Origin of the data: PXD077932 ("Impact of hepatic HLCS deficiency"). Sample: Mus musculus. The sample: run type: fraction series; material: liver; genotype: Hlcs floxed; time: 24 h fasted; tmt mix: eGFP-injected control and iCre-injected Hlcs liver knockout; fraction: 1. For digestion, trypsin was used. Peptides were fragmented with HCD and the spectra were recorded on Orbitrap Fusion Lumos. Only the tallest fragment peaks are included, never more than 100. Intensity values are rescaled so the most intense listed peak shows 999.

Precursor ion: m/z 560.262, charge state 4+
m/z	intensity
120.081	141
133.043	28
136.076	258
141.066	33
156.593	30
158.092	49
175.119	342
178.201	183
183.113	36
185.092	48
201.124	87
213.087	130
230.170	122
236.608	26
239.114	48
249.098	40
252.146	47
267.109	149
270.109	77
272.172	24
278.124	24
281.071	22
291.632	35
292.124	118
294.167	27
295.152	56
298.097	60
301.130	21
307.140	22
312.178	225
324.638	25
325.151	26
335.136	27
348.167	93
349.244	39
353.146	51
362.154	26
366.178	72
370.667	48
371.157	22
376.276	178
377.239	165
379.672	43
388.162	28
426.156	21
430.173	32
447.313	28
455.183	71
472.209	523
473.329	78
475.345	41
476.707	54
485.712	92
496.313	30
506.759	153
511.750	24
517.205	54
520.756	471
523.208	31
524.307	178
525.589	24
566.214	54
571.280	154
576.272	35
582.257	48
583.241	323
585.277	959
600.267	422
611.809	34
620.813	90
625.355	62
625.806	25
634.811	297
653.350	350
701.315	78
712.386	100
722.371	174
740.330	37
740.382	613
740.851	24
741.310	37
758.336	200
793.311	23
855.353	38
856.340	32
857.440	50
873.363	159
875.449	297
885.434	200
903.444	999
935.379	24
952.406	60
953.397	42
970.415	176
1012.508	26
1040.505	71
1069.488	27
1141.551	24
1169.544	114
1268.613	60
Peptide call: [+229.1629]-FFESYHEVPDGTQC[+57.0215]HR (prob. 99%)
Chemical formula: C96[13C]4H141N26[15N]O30S | Calculated mass: 2237.0163 Da | Matched intensity: 86% | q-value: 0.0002 | Protein match: NADH dehydrogenase [ubiquinone] 1 alpha subcomplex subunit 11 (Ndufa11, Q9D8B4) | Residues whose order the peaks leave open: none
Interpreted peaks: 120.081 (imm. F), 133.043 (imm. C(cam)), 136.076 (imm. Y), 156.593 (y2++), 158.092 (y1-NH3), 175.119 (y1), 185.092 (internal PD-CO), 213.087 (internal PD), 230.170 (intact tag), 236.608 (y3++), 239.114 (internal HE-CO), 249.098 (internal HE-H2O), 267.109 (internal HE), 270.109 (internal PDG), 292.124 (y4-NH3++), 294.167 (y2-H2O), 295.152 (y2-NH3), 298.097 (internal C[+57.0215]H), 301.130 (internal YH), 312.178 (y2), 348.167 (internal HEV-H2O), 349.244 (a1), 366.178 (internal HEV), 370.667 (y6-H2O++), 371.157 (y6-NH3++), 377.239 (b1), 379.672 (y6++), 388.162 (internal SYH), 426.156 (internal QC[+57.0215]H), 430.173 (internal YHE), 455.183 (y3-NH3), 472.209 (y3), 476.707 (y8-H2O++), 485.712 (y8++), 496.313 (a2), 511.750 (b6-H2O++), 517.205 (internal ESYH), 520.756 (b6++), 524.307 (b2), 576.272 (b7-H2O++), 582.257 (y4-H2O), 583.241 (y4-NH3), 585.277 (b7++), 600.267 (y4), 625.355 (a3), 625.806 (b8-H2O++), 634.811 (b8++), 653.350 (b3), 701.315 (y5), 712.386 (a4), 722.371 (b4-H2O), 740.330 (y6-H2O), 740.382 (b4), 740.851 (b10++), 741.310 (y6-NH3), 758.336 (y6), 855.353 (y7-H2O), 856.340 (y7-NH3), 873.363 (y7), 875.449 (a5), 885.434 (b5-H2O), 903.444 (b5), 952.406 (y8-H2O), 953.397 (y8-NH3), 970.415 (y8), 1012.508 (a6), 1040.505 (b6), 1069.488 (y9), 1141.551 (a7), 1169.544 (b7), 1268.613 (b8)